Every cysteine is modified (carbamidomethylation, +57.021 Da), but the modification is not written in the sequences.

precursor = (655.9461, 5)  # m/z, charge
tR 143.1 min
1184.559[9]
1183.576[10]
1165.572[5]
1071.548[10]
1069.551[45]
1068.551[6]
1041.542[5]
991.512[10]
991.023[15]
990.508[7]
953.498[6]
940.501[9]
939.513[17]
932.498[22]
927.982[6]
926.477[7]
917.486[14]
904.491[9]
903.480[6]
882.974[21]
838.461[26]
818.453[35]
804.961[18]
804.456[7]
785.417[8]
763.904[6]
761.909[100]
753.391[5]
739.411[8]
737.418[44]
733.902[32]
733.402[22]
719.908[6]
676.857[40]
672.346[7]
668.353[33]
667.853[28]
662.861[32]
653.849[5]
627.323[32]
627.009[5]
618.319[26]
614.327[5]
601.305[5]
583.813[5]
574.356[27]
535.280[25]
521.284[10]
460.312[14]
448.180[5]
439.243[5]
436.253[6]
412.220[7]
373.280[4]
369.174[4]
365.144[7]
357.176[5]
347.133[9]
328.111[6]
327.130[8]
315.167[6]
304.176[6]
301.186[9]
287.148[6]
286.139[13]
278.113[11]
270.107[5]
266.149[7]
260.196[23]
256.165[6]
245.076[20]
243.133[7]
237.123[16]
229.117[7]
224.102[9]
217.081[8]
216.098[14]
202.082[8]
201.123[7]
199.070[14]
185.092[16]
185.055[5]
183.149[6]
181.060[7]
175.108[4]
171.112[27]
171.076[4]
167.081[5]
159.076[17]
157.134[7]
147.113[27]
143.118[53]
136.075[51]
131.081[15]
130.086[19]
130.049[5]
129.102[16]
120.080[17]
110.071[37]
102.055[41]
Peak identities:
m/z 761.909: b14²⁺
m/z 143.118: LG-CO internal
m/z 136.075: imm. Y
m/z 1069.551: b9
m/z 737.418: y6
m/z 102.055: imm. E
m/z 676.857: b12²⁺
m/z 110.071: imm. H
m/z 818.453: b15²⁺
m/z 668.353: b12-H2O²⁺ iso1
m/z 627.323: b11²⁺
m/z 733.902: b13²⁺ iso1
m/z 667.853: b12-H2O²⁺
m/z 171.112: LG internal
m/z 574.356: y5
m/z 147.113: y1
m/z 618.319: b11-H2O²⁺
m/z 838.461: y7
m/z 535.280: b9²⁺
m/z 260.196: y2
m/z 733.402: b13²⁺
m/z 932.498: b8
m/z 882.974: b16²⁺
m/z 245.076: DE internal
m/z 130.086: y1-NH3
m/z 120.080: imm. F
m/z 159.076: SA internal
m/z 939.513: y8
m/z 129.102: y1-H2O
m/z 185.092: PS internal
m/z 131.081: SA-CO internal
m/z 917.486: b17-H2O²⁺
m/z 216.098: SAG internal
m/z 460.312: y4
m/z 199.070: ES-H2O internal
m/z 286.139: GID internal
m/z 278.113: YN internal
m/z 1183.576: y10
m/z 991.512: y28³⁺
m/z 347.133: YNS-H2O internal
m/z 217.081: ES internal
m/z 202.082: NS internal
m/z 990.508: b19²⁺
m/z 243.133: LE internal
m/z 229.117: ID internal
m/z 365.144: YNS internal
m/z 201.123: SI internal
m/z 672.346: b6
m/z 1068.551: y9
m/z 287.148: b2-NH3
m/z 315.167: NSI internal
m/z 304.176: b2
m/z 953.498: b18-NH3²⁺
m/z 753.391: b14-NH3²⁺
m/z 357.176: AGID internal
m/z 583.813: b10²⁺
m/z 601.305: b5
m/z 1165.572: y10-H2O
m/z 167.081: PS-H2O internal
m/z 369.174: APEA internal
m/z 373.280: y3
First choice: FRAPEALFHPSVLGLESAGIDETTYNSILK (firm, 99%)
Modifications: none
Elemental formula: C149H231N37O46
Calculated monoisotopic mass: 3274.6874 Da
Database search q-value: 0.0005
Stretches of unproven order: F1-R2, A3-E5, L7-F8, S17-G19

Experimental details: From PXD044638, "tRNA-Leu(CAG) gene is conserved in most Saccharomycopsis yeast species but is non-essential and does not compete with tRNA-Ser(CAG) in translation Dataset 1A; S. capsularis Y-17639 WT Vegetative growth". The sample was sourced from Saccharomycopsis capsularis. Experimental condition: strain: NRRL Y-17639; genotype: wild type; material: cells; medium: YPD agar; time: vegetative growth, 3 days. Enzyme: trypsin. Precursors were fragmented using HCD; instrument: Q Exactive.